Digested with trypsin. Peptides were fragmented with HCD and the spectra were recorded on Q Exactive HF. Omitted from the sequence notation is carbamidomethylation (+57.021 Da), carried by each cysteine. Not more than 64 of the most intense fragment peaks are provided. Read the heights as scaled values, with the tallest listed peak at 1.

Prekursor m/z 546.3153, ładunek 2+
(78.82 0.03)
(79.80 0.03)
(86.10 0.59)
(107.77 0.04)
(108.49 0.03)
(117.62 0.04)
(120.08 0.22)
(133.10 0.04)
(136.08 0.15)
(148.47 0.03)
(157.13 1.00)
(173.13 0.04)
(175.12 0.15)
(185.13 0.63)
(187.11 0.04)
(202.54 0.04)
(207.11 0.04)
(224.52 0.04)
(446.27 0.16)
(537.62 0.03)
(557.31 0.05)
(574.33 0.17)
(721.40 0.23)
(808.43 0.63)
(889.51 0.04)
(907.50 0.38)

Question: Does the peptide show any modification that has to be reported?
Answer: No, there is none to report.

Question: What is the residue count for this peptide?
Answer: Its length is 10 residues.

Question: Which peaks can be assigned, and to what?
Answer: 86.10: imm L/I | 120.08: imm F | 157.13: a2 | 175.12: y1 | 185.13: b2 | 187.11: internal VS | 446.27: y4 | 557.31: y5-NH3 | 574.33: y5 | 721.40: y6 | 808.43: y7 | 907.50: y8

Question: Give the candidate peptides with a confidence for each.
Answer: AIVSFQSALR
Confidence: 99%